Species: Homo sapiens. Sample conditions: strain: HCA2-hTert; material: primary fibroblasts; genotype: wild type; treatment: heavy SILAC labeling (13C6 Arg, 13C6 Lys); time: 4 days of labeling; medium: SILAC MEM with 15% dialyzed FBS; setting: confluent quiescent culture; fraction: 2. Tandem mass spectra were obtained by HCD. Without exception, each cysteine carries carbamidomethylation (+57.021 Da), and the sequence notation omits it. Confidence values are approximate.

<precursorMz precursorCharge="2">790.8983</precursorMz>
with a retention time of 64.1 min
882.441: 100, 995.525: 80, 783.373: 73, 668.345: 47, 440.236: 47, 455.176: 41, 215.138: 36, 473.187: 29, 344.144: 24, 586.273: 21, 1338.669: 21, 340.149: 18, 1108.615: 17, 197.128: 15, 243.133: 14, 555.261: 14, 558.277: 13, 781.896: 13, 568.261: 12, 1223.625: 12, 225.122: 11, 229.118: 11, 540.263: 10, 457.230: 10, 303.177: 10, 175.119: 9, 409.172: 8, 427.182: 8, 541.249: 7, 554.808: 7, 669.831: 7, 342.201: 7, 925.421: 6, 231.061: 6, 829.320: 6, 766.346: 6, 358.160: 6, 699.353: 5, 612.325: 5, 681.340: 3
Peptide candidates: {"ELDDLLVDLDHQR": "99%"}
Elemental formula: C67H109N19O25
Monoisotopic mass: 1579.7842 Da
Error: -1.4 ppm
Intensity explained: 92%
From protein: Myosin-9 (MYH9, P35579)
Location: 1421-1433
Neutral mass: 1579.782 Da
Ion assignments:
  175.119 y1
  215.138 a2
  225.122 b2-H2O
  229.118 internal-LD
  231.061 internal-DD
  243.133 b2
  303.177 y2
  340.149 b3-H2O
  342.201 internal-DLL
  344.144 internal-LDD
  358.160 b3
  440.236 y3
  455.176 b4-H2O
  457.230 internal-LDDL
  473.187 b4
  554.808 y9 2+
  555.261 y4
  558.277 a5
  568.261 b5-H2O
  586.273 b5
  612.325 y10 2+
  668.345 y5
  669.831 y11 2+
  681.340 b6-H2O
  699.353 b6
  766.346 y6-NH3
  781.896 precursor-H2O 2+
  783.373 y6
  882.441 y7
  995.525 y8
  1108.615 y9
  1223.625 y10
  1338.669 y11